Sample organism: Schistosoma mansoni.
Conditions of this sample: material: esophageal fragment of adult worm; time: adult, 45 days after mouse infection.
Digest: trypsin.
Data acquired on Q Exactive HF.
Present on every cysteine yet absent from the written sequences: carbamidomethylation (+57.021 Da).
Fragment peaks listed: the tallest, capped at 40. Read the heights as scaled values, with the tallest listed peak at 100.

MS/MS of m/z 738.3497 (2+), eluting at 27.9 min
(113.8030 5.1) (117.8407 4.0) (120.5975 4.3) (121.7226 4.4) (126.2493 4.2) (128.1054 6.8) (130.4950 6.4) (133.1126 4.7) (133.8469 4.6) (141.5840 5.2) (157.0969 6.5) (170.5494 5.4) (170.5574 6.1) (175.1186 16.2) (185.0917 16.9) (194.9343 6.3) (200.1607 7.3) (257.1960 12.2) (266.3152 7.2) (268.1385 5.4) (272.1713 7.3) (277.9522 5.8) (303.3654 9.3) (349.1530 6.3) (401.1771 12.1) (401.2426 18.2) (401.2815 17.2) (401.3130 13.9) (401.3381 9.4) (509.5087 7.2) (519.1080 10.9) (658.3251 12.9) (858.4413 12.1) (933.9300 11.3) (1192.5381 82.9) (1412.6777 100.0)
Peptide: SPVSCSSIQSGNPR [0.90]
Modified residues: only the fixed ones; Elemental formula: C58H98N20O23S; Calculated mass: 1474.6834 Da; Intensity explained: 33%; Cleavages seen: 6 of 13; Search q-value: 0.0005
Ion assignments:
| m/z | ion |
|---|---|
| 1192.5381 | y11 |
| 185.0917 | b2 |
| 175.1186 | y1 |
| 658.3251 | y6 |
| 858.4413 | y8 |
| 272.1713 | y2 |
| 157.0969 | a2 |